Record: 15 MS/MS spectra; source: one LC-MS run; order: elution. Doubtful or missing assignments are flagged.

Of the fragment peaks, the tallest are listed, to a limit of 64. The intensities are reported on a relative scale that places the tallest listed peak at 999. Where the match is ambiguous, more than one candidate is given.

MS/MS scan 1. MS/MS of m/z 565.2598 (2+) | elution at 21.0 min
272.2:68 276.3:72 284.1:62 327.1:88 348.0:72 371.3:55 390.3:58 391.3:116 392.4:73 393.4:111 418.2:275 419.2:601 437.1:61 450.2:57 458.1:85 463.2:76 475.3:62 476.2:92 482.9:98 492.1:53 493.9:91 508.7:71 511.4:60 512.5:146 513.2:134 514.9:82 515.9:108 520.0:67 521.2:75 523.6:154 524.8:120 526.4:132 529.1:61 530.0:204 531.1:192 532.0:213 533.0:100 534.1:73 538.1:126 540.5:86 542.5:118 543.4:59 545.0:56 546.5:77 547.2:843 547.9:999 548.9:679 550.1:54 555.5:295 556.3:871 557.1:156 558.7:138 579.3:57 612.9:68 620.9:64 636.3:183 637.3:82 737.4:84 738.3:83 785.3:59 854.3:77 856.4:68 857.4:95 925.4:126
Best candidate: GFSTTGSTDTR (0.95)
Theoretical neutral mass: 1128.5047 Da
Bond coverage: 7 of 10
Fragment matches:
mz,ion
276.3,y2
391.3,y3
492.1,y4
579.3,y5
636.3,y6
737.4,y7
925.4,y9
393.4,b4
854.3,b9
475.3,y4-NH3
476.2,b5-H2O
556.3,p-H2O^2+
637.3,y6 13C

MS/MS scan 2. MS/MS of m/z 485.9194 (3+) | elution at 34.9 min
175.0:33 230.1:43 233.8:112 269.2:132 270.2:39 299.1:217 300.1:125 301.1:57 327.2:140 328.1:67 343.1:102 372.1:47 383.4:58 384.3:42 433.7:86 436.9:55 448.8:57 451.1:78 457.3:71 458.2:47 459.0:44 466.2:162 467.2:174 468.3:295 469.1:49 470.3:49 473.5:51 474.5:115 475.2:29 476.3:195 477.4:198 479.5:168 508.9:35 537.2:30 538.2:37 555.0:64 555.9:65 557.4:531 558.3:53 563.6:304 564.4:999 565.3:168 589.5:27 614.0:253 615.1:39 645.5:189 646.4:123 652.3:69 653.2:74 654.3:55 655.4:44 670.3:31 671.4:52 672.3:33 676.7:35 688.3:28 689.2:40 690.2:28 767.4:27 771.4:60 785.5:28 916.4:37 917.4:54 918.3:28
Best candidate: no confident match

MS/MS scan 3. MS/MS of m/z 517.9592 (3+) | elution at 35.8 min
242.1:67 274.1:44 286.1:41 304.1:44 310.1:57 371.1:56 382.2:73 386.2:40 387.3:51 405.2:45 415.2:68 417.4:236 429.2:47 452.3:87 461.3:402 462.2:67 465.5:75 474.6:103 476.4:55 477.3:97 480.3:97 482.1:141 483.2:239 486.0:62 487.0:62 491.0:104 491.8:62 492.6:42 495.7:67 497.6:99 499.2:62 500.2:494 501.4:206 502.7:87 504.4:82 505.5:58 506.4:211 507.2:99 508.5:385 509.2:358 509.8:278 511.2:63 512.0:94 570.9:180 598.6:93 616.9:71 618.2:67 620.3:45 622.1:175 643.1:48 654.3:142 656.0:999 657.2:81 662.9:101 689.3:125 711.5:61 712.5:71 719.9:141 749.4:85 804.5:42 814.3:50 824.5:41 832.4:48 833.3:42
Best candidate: no reliable match

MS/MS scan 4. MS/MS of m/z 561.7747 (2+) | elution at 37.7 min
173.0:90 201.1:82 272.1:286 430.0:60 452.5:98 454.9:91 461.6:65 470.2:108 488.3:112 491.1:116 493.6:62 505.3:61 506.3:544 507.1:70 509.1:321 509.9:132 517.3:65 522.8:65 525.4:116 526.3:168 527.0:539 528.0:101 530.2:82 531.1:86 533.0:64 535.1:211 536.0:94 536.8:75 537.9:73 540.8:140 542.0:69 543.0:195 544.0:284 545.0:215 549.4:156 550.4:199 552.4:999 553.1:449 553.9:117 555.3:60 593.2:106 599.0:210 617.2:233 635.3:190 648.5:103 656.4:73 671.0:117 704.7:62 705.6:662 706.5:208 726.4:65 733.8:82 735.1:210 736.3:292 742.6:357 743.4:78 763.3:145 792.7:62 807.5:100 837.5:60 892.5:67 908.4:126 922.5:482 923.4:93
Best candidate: SIDATEPSFR (0.85); something else (0.15)
Theoretical neutral mass: 1121.5353 Da
Bond coverage: 5 of 9
Fragment matches:
mz,ion
506.3,y4
635.3,y5
736.3,y6
807.5,y7
922.5,y8
201.1,b2
617.2,b6
470.2,b5-H2O
173.0,a2
488.3,b5 or y4-H2O
552.4,p-H2O^2+
507.1,y4 13C
923.4,y8 13C

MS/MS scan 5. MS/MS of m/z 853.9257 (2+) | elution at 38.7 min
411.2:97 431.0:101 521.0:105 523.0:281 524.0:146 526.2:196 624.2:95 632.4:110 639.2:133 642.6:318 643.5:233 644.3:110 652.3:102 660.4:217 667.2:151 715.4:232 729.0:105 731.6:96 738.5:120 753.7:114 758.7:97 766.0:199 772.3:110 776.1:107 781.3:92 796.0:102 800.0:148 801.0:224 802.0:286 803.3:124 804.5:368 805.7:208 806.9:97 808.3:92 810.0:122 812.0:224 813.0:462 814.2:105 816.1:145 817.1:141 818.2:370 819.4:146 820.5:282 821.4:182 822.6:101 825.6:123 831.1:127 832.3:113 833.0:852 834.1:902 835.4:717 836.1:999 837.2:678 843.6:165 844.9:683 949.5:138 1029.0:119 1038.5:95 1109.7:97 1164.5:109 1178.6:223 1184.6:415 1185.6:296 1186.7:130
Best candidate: EVNSVNDNPVIDVHR (0.85); something else (0.15)
Theoretical neutral mass: 1705.8384 Da
Bond coverage: 6 of 14
Fragment matches:
mz,ion
411.2,y3
526.2,y4
639.2,y5
738.5,y6
949.5,y8
1178.6,y10
1164.5,b11-NH3
844.9,p-H2O^2+

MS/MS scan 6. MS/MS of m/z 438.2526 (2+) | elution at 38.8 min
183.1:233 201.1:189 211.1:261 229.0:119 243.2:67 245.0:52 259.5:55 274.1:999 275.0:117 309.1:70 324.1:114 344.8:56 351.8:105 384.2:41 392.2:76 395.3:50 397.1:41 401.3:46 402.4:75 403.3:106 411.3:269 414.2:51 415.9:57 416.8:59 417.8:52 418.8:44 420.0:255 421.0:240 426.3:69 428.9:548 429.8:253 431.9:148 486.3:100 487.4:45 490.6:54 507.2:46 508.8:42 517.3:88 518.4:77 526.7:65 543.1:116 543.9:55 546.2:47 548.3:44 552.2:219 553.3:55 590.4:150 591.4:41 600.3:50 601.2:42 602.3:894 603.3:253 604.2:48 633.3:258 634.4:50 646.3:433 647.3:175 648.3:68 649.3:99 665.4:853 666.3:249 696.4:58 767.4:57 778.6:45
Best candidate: unknown

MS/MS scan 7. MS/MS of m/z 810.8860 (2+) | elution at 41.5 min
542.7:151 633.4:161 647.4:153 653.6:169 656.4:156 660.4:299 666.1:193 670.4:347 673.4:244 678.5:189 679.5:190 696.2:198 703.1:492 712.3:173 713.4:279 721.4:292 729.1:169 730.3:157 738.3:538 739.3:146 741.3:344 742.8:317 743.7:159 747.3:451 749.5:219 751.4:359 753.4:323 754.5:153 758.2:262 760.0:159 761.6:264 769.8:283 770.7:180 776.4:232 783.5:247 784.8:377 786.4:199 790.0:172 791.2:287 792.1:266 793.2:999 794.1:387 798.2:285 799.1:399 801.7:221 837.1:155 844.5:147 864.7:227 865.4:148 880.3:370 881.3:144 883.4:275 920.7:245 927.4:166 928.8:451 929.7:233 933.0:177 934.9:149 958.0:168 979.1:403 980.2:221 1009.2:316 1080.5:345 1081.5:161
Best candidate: LADQLAEAAC(cam)QSSTR (0.50); something else (0.50)
Fragment matches:
mz,ion
738.3,y6
880.3,y8
1009.2,y9
1080.5,y10
741.3,b7
883.4,b9
865.4,b9-H2O
739.3,y6 13C
881.3,y8 13C
1081.5,y10 13C

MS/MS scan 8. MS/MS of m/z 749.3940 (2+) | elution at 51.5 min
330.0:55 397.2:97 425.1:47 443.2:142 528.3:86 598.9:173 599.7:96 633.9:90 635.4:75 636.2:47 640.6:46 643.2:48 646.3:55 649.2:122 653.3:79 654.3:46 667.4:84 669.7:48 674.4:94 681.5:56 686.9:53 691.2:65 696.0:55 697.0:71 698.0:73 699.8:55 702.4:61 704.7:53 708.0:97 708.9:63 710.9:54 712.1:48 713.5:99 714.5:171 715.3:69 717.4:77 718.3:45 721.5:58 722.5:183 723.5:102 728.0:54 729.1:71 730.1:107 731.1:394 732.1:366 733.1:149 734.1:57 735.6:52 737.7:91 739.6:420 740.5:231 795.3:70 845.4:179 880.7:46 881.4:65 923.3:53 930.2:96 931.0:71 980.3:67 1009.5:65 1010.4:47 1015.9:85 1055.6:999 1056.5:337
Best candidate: not identified

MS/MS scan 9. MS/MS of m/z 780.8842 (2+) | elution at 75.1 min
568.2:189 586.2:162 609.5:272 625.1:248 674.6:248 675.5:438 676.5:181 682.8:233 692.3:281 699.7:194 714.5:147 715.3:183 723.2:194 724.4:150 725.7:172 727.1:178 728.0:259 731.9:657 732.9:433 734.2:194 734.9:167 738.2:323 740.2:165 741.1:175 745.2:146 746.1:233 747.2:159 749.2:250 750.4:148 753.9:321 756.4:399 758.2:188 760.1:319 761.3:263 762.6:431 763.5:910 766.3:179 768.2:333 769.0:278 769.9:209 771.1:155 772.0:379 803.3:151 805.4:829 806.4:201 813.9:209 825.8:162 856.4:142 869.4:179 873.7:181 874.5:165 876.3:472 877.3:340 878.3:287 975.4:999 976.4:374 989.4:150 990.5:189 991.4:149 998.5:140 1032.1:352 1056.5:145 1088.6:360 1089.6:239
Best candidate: EDDIIGILDTDDVK (0.40); EDDIIGILESDDVK (0.20); something else (0.40)
Fragment matches, taking the likeliest candidate:
mz,ion
692.3,y6
805.4,y7
975.4,y9
1088.6,y10
586.2,b5
756.4,b7
869.4,b8
568.2,b5-H2O
772.0,p-H2O^2+
806.4,y7 13C
976.4,y9 13C
1089.6,y10 13C

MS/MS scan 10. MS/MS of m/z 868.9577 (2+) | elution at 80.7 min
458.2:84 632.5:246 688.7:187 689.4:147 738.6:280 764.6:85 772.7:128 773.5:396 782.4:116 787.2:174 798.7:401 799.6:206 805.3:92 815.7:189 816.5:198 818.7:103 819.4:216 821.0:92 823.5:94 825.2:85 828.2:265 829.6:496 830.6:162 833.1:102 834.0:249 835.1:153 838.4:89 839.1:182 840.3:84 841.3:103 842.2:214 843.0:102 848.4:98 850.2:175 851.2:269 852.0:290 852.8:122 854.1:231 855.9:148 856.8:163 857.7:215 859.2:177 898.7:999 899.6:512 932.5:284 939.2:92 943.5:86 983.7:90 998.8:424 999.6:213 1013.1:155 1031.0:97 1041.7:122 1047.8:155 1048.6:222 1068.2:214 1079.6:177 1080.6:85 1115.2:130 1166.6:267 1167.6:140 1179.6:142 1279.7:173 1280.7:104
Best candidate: NDEVISFPLYVEALK (0.65); something else (0.35)
Fragment matches:
mz,ion
932.5,y8
1079.6,y9
1166.6,y10
1279.7,y11
458.2,b4
805.3,b7
1080.6,y9 13C
1167.6,y10 13C
1280.7,y11 13C

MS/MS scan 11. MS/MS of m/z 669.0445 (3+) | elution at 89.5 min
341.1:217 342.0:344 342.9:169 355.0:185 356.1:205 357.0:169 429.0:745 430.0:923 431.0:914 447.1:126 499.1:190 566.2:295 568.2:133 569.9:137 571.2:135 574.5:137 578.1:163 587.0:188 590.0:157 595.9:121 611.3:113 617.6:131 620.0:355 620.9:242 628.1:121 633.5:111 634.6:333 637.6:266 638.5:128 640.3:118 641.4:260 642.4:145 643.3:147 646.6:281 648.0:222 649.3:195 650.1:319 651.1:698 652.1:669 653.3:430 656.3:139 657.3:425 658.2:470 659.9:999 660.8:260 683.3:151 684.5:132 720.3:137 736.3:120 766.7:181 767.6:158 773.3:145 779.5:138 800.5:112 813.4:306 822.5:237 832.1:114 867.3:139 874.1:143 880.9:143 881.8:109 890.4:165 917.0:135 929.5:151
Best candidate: ILEITLADLGVTLSNAAYK (0.70); something else (0.30)
Fragment matches:
mz,ion
566.2,y5
867.3,y8
356.1,b3
683.3,b6
569.9,b11^2+
720.3,b14^2+
813.4,b16^2+

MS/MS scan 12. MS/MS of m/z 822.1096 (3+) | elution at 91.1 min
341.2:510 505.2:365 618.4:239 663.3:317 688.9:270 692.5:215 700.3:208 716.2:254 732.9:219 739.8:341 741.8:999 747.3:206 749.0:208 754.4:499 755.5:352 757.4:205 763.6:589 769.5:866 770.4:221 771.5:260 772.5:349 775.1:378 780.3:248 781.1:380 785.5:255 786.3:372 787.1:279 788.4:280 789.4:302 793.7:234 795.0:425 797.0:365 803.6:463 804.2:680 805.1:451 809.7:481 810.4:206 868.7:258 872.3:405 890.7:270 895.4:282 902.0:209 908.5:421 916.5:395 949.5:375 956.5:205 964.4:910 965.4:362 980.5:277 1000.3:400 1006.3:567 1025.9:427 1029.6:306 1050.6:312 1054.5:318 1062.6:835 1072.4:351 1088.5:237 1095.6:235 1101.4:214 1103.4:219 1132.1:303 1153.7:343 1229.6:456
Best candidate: EGPETIAAFIAEPVMGAGGVILPPK (0.60); EGPETIAAFIAEPVMGAGGVIIPPK (0.25)
Fragment matches, taking the likeliest candidate:
mz,ion
341.2,y3
908.5,y10
618.4,y13^2+
775.1,y16^2+
916.5,b9
1029.6,b10
1229.6,b12
949.5,b20^2+
1006.3,b21^2+
1062.6,b22^2+

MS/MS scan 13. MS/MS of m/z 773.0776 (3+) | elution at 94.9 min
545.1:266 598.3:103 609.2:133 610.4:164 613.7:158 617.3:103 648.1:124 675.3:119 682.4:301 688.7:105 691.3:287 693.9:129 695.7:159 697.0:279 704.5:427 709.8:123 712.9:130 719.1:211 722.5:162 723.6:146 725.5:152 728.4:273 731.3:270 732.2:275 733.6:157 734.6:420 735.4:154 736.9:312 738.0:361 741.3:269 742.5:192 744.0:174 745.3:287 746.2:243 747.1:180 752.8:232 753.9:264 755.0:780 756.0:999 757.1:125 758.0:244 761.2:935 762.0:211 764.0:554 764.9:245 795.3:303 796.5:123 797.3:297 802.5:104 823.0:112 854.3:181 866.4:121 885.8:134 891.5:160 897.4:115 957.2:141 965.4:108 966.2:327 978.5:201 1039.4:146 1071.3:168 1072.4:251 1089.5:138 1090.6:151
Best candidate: ASDLPLSILIVGVGNADFTQMR (0.45); something else (0.55)
Fragment matches:
mz,ion
682.4,y5
1039.4,y9
598.3,y11^2+
648.1,y12^2+
704.5,y13^2+
966.2,y18^2+
725.5,b15^2+
761.2,b16^2+ or y14^2+
797.3,y6 or b8

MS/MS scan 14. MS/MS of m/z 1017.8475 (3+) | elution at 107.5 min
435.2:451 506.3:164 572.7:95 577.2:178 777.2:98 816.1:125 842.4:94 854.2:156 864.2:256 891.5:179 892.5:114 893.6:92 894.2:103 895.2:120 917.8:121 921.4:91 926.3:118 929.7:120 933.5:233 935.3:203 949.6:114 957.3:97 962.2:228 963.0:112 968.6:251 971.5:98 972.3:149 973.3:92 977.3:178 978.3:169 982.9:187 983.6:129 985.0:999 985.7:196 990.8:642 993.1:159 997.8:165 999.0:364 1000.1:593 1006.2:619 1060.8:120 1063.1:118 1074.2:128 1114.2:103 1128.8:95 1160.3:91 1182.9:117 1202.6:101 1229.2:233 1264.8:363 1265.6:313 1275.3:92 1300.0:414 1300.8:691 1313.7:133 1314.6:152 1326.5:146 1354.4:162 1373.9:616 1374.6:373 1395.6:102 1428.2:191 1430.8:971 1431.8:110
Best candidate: no reliable match

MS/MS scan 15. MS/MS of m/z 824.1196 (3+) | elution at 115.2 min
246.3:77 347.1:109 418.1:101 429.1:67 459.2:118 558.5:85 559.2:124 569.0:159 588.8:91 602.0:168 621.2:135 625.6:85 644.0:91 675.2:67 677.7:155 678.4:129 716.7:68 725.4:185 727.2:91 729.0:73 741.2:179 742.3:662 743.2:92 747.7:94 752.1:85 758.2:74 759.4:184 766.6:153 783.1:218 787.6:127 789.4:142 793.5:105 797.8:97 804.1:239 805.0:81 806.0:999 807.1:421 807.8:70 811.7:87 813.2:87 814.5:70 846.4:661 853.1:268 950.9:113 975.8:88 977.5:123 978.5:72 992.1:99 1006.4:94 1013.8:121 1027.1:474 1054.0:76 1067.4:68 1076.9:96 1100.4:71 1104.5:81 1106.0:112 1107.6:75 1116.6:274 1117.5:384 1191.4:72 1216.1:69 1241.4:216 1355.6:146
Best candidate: LEAEDTQLIDLIPLLEFVATAR (0.90)
Theoretical neutral mass: 2469.3367 Da
Bond coverage: 8 of 21
Fragment matches:
mz,ion
246.3,y2
347.1,y3
418.1,y4
793.5,y7
1116.6,y10
1241.4,b11
621.2,b11^2+
677.7,b12^2+
783.1,b14^2+
977.5,b17^2+
1027.1,b18^2+

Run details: The digest was prepared with trypsin. MS/MS fragmentation: CID. Expect fragment mass errors of up to 0.5 m/z.